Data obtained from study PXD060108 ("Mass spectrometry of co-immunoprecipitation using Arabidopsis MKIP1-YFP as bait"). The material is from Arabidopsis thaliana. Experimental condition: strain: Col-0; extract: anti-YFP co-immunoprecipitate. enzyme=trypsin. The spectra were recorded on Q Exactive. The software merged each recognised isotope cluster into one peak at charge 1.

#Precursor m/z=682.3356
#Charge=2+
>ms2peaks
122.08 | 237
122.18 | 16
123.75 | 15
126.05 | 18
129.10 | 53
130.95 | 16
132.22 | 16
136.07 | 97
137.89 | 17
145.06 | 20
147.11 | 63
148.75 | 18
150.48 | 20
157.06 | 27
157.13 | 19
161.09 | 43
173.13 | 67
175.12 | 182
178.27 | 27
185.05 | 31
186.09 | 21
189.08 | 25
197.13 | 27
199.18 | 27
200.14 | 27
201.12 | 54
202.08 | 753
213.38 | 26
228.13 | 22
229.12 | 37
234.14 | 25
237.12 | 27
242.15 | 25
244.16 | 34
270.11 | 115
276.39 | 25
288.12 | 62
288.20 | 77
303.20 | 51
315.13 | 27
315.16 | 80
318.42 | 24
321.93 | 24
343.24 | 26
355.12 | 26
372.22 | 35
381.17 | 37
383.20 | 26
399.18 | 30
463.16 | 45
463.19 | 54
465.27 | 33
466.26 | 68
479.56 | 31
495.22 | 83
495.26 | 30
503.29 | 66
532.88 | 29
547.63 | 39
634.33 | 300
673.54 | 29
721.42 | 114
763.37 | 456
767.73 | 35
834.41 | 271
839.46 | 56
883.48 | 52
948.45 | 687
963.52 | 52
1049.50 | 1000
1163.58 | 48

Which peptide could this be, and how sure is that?
1. SNLTNAEMTNLR 0.99

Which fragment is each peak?
  175.12 y1
  288.20 y2
  503.29 y4
  634.33 y5
  763.37 y6
  834.41 y7
  948.45 y8
  1049.50 y9
  202.08 b2
  315.16 b3
  185.05 b2-NH3
  399.18 b4-NH3
  186.09 int(NA)
  200.14 int(NL-CO)
  228.13 int(NL)
  315.13 int(NAE)